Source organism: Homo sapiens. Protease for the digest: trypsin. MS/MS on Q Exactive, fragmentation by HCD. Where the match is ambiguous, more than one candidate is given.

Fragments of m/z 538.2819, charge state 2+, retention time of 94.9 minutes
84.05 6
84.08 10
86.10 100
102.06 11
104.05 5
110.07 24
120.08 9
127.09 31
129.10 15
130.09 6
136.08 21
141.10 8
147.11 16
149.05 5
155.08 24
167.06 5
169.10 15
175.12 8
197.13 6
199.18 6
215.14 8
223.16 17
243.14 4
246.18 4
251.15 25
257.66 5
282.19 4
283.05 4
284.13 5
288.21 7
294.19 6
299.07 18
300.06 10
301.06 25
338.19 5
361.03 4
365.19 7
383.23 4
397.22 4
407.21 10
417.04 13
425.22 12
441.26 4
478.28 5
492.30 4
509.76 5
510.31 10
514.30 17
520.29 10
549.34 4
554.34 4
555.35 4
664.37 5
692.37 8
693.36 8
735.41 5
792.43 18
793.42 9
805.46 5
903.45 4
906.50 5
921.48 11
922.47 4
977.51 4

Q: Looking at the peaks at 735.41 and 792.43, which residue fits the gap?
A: The spacing of 57.02 matches glycine (G), whose residue mass is 57.02.

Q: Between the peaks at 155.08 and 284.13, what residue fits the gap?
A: For a gap of 129.05, the match is glutamate (E), with residue mass 129.04.

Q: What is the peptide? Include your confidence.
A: GPEGGEGFVVK
Estimated confidence: 0.99

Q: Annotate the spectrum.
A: 84.05 (Imm-E-H2O), 84.08 (Imm-K-NH3), 102.06 (Imm-E), 120.08 (Imm-F), 127.09 (a2), 129.10 (y1-H2O), 130.09 (y1-NH3), 147.11 (y1), 155.08 (b2), 246.18 (y2), 284.13 (b3), 509.76 (y10 2+), 549.34 (y5), 735.41 (y7), 792.43 (y8), 903.45 (y9-H2O), 921.48 (y9)

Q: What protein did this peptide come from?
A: Heterogeneous nuclear ribonucleoprotein F (HNRNPF, P52597), residues 4 to 14.

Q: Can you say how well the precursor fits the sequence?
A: With a calculated m/z of 538.2746, the error comes to +13.6 ppm.

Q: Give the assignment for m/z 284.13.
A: Peak at m/z 284.13, assigned b3: the first 3 residues (GPE), charge 1+.

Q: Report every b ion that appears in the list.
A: b2 and b3.